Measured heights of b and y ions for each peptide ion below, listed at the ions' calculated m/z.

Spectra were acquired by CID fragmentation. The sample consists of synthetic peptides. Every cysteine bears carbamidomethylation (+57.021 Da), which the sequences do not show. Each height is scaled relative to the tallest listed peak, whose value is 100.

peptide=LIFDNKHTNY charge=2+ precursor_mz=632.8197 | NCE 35
182.081	1	y_1
227.175	11	b_2
296.124	5	y_2
331.666	1	y_5(2+)
366.208	1	b_6(2+)
374.244	2	b_3
388.688	3	y_6(2+)
397.172	4	y_3
446.201	1	y_7(2+)
485.261	5	b_8(2+)
489.271	5	b_4
519.736	100	y_8(2+)
534.231	7	y_4
542.283	28	b_9(2+)
576.278	14	y_9(2+)
603.314	2	b_5
662.326	4	y_5
731.409	2	b_6
776.369	12	y_6
868.468	2	b_7
891.396	14	y_7
969.515	10	b_8
1038.464	43	y_8
1083.558	1	b_9
1151.548	1	y_9

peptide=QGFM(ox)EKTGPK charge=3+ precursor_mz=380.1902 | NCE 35
122.586	1	y_2(2+)
147.113	14	y_1
151.097	2	y_3(2+)
186.087	7	b_2
201.621	22	y_4(2+)
244.166	9	y_2
265.668	21	y_5(2+)
301.187	31	y_3
330.190	100	y_6(2+)
333.156	4	b_3
402.235	95	y_4
403.707	95	y_7(2+)
419.692	3	b_7(2+)
477.242	100	y_8(2+)
480.191	6	b_4
496.729	91	b_9(2+)
505.752	64	y_9(2+)
530.330	13	y_5
609.234	3	b_5
659.372	1	y_6
737.329	1	b_6
806.408	1	y_7

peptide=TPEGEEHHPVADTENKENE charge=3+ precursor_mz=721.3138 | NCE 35
260.124	1	y_4(2+)
262.103	4	y_2
317.146	1	y_5(2+)
328.150	6	b_3
385.172	2	b_4
391.146	3	y_3
432.191	1	y_7(2+)
459.191	22	b_8(2+)
489.704	2	y_8(2+)
507.717	7	b_9(2+)
514.214	6	b_5
519.241	5	y_4
525.223	1	y_9(2+)
557.252	39	b_10(2+)
574.757	2	y_10(2+)
592.770	27	b_11(2+)
623.283	67	y_11(2+)
633.284	14	y_5
643.257	14	b_6
650.284	54	b_12(2+)
691.813	28	y_12(2+)
700.807	27	b_13(2+)
760.342	25	y_13(2+)
762.326	21	y_6
765.329	21	b_14(2+)
780.316	20	b_7
822.350	27	b_15(2+)
824.864	15	y_14(2+)
863.374	29	y_7
886.398	23	b_16(2+)
889.385	12	y_15(2+)
917.375	100	b_8
917.896	100	y_16(2+)
950.919	21	b_17(2+)
978.401	15	y_8
982.417	44	y_17(2+)
1007.940	11	b_18(2+)
1014.428	2	b_9
1030.943	10	y_18(2+)
1049.438	39	y_9
1113.496	2	b_10
1148.507	4	y_10
1184.533	2	b_11
1245.559	29	y_11
1299.560	2	b_12
1382.618	1	y_12
1400.608	1	b_13
1529.650	1	b_14

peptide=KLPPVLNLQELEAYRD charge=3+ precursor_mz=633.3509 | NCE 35
227.108	1	y_3(2+)
242.186	13	b_2
268.184	1	b_5(2+)
290.146	28	y_2
327.148	2	y_5(2+)
339.239	2	b_3
381.747	4	b_7(2+)
383.690	9	y_6(2+)
436.292	1	b_4
438.289	18	b_8(2+)
448.211	3	y_7(2+)
453.209	68	y_3
502.319	38	b_9(2+)
512.241	11	y_8(2+)
524.246	77	y_4
535.360	10	b_5
566.840	47	b_10(2+)
568.783	13	y_9(2+)
623.382	45	b_11(2+)
625.804	1	y_10(2+)
648.444	10	b_6
653.289	91	y_5
682.346	6	y_11(2+)
687.903	90	b_12(2+)
723.422	92	b_13(2+)
762.487	40	b_7
766.373	41	y_6
780.407	8	y_13(2+)
804.953	64	b_14(2+)
828.933	100	y_14(2+)
875.571	12	b_8
883.004	55	b_15(2+)
885.475	5	y_15(2+)
895.416	37	y_7
1003.630	9	b_9
1023.474	12	y_8
1132.672	10	b_10
1136.558	2	y_9
1245.757	2	b_11
1250.601	1	y_10
1363.685	1	y_11
1374.799	1	b_12

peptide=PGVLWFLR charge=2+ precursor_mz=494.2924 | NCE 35
155.081	21	b_2
175.119	8	y_1
254.150	45	b_3
288.203	7	y_2
311.179	1	y_4(2+)
367.234	30	b_4
417.255	1	y_6(2+)
435.271	36	y_3
445.766	15	y_7(2+)
553.313	15	b_5
621.351	100	y_4
700.382	5	b_6
734.435	79	y_5
813.466	7	b_7
833.503	24	y_6
890.525	24	y_7

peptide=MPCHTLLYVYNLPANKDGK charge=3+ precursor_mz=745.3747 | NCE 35
229.101	2	b_2
281.153	1	y_5(2+)
314.123	1	b_5(2+)
319.161	2	y_3
365.198	8	y_7(2+)
389.131	4	b_3
421.740	4	y_8(2+)
427.207	2	b_7(2+)
447.256	3	y_4
478.762	9	y_9(2+)
508.738	7	b_8(2+)
526.190	16	b_4
558.272	16	b_9(2+)
560.293	13	y_10(2+)
561.299	6	y_5
609.828	9	y_11(2+)
627.238	10	b_5
632.336	8	y_6
639.804	12	b_10(2+)
691.359	5	y_12(2+)
696.826	15	b_11(2+)
729.389	100	y_7
753.368	6	b_12(2+)
801.894	2	b_13(2+)
804.443	10	y_14(2+)
837.413	3	b_14(2+)
842.473	13	y_8
853.406	11	b_7
854.967	27	y_15(2+)
894.434	8	b_15(2+)
923.497	43	y_16(2+)
956.516	19	y_9
958.482	7	b_16(2+)
1003.512	33	y_17(2+)
1016.469	87	b_8
1052.038	16	y_18(2+)
1115.538	20	b_9
1119.579	15	y_10
1218.648	4	y_11
1278.601	4	b_10
1381.711	1	y_12
1392.644	3	b_11
1494.795	1	y_13
1505.728	4	b_12
1607.879	1	y_14

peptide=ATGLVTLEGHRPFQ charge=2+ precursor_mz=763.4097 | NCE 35
230.114	1	b_3
294.145	3	y_2
343.198	9	b_4
391.198	20	y_3
435.714	2	y_7(2+)
442.266	8	b_5
490.264	1	b_10(2+)
492.257	2	y_8(2+)
542.780	14	y_9(2+)
547.299	34	y_4
568.315	5	b_11(2+)
592.315	20	y_10(2+)
616.841	1	b_12(2+)
648.857	9	y_11(2+)
656.398	9	b_7
677.367	36	y_12(2+)
684.358	28	y_5
690.375	38	b_13(2+)
741.379	100	y_6
785.440	5	b_8
842.462	4	b_9
870.422	63	y_7
979.521	27	b_10
983.506	37	y_8
1084.553	83	y_9
1135.622	80	b_11
1183.622	23	y_10
1232.675	1	b_12
1296.706	1	y_11
1353.727	1	y_12
1379.743	2	b_13

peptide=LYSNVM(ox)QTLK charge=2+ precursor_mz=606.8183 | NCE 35
260.197	3	y_2
277.155	17	b_2
318.673	1	y_5(2+)
361.245	4	y_3
364.187	5	b_3
368.207	1	y_6(2+)
425.229	1	y_7(2+)
468.745	14	y_8(2+)
478.230	2	b_4
489.303	8	y_4
550.276	16	y_9(2+)
577.298	9	b_5
636.339	30	y_5
724.333	3	b_6
735.407	10	y_6
849.450	14	y_7
852.392	2	b_7
936.482	100	y_8
953.440	2	b_8
1066.524	5	b_9
1099.545	2	y_9

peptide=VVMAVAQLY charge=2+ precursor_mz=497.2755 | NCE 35
182.081	33	y_1
199.144	6	b_2
295.165	69	y_2
330.185	9	b_3
401.222	100	b_4
423.224	29	y_3
500.290	1	b_5
571.327	31	b_6
593.329	12	y_5
664.366	9	y_6
699.386	23	b_7
795.407	11	y_7
812.470	64	b_8
894.475	1	y_8

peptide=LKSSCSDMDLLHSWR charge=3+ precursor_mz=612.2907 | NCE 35
175.119	1	y_1
181.103	1	y_2(2+)
242.186	6	b_2
293.148	6	y_4(2+)
329.218	1	b_3
332.160	1	b_6(2+)
349.690	2	y_5(2+)
361.198	2	y_2
406.232	6	y_6(2+)
416.250	2	b_4
448.230	17	y_3
455.194	2	b_8(2+)
512.707	4	b_9(2+)
529.266	13	y_8(2+)
569.249	7	b_10(2+)
576.281	11	b_5
585.289	26	y_4
630.296	4	y_10(2+)
663.313	3	b_6
694.321	6	b_12(2+)
698.373	8	y_5
710.311	7	y_11(2+)
753.827	14	y_12(2+)
778.340	6	b_7
797.343	100	y_13(2+)
811.457	6	y_6
830.877	4	b_14(2+)
861.390	4	y_14(2+)
909.380	2	b_8
926.484	2	y_7
1024.407	4	b_9
1057.525	2	y_8
1137.491	2	b_10
1172.552	1	y_9
1250.576	2	b_11
1259.584	1	y_10
1419.614	1	y_11

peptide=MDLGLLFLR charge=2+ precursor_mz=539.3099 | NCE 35
175.119	5	y_1
247.075	40	b_2
288.203	16	y_2
331.223	1	y_5(2+)
359.734	1	y_6(2+)
360.159	28	b_3
416.276	10	y_7(2+)
417.180	8	b_4
435.271	64	y_3
530.264	96	b_5
548.355	100	y_4
643.348	38	b_6
661.440	18	y_5
718.461	73	y_6
790.417	11	b_7
831.545	72	y_7
903.501	10	b_8
946.572	18	y_8

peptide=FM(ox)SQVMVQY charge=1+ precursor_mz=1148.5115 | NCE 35
382.143	2	b_3
409.208	1	y_3
510.202	8	b_4
540.249	2	y_4
609.270	22	b_5
639.317	5	y_5
740.311	36	b_6
767.376	3	y_6
839.379	100	b_7
854.408	7	y_7
967.438	89	b_8
1001.443	1	y_8

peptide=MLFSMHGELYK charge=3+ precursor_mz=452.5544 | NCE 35
147.113	1	y_1
212.134	1	y_3(2+)
245.132	16	b_2
305.166	1	y_5(2+)
310.176	1	y_2
373.695	2	y_6(2+)
374.169	2	b_6(2+)
392.200	2	b_3
402.680	1	b_7(2+)
423.260	1	y_3
439.215	3	y_7(2+)
467.202	1	b_8(2+)
479.232	1	b_4
482.731	13	y_8(2+)
523.744	1	b_9(2+)
552.303	1	y_4
556.266	82	y_9(2+)
605.275	1	b_10(2+)
609.324	3	y_5
610.273	1	b_5
612.808	100	y_10(2+)
746.383	1	y_6
747.332	1	b_6
804.353	1	b_7
877.424	1	y_7
933.396	1	b_8
964.456	1	y_8
1046.480	1	b_9
1111.524	1	y_9